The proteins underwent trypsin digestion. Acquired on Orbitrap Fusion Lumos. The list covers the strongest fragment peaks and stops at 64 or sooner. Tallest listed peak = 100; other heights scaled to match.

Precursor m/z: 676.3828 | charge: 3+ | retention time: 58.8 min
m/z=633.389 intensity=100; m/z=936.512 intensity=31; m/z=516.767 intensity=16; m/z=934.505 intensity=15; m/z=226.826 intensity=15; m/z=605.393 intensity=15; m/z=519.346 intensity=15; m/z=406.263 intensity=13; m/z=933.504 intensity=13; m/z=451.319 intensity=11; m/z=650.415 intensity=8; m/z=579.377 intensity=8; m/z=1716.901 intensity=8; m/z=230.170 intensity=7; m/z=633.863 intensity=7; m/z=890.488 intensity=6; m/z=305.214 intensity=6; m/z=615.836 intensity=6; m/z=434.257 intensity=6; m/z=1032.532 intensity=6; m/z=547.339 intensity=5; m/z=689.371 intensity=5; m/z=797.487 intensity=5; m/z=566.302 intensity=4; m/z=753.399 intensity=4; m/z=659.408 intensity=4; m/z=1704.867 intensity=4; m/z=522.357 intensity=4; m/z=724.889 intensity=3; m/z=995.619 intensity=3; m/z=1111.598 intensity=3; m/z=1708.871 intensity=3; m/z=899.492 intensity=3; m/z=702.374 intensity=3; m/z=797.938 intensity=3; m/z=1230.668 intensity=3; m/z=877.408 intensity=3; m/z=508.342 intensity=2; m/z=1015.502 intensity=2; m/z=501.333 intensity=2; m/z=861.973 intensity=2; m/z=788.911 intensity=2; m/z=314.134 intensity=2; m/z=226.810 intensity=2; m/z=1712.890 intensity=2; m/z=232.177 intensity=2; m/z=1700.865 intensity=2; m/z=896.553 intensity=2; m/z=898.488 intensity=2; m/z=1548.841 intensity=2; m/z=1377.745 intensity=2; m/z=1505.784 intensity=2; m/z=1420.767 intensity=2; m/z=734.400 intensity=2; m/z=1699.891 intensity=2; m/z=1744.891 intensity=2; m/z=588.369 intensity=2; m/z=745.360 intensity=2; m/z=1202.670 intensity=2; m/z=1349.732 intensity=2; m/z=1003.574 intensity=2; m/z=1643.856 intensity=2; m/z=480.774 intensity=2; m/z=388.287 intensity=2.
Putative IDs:
#1 [+304.2071]-EERPTDVVFAGAK[+304.2071] (99%)
Chemical formula: C78[13C]14H149N19[15N]4O27
Error: -3.9 ppm
Intensity explained: 55%
Bond coverage: 8 of 12
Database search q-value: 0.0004
Observed mass: 2026.127 Da
Order taken from the database: E2-D6
Peak assignments:
y4-NH3 633.389
b6 2+ 516.767
a1 406.263
y1 451.319
y4 650.415
y3 579.377
intact tag 305.214
b8 2+ 615.836
b1 434.257
b6 1032.532
b9 2+ 689.371
y5 797.487
b7 2+ 566.302
b11 2+ 753.399
y2 522.357
b10 2+ 724.889
y7 995.619
b5-H2O 899.492
b3-NH3 702.374
b8 1230.668
b6-NH3 1015.502
b12 2+ 788.911
internal-PTD 314.134
y6 896.553
b9 1377.745
b11 1505.784
a8 1202.670
a9 1349.732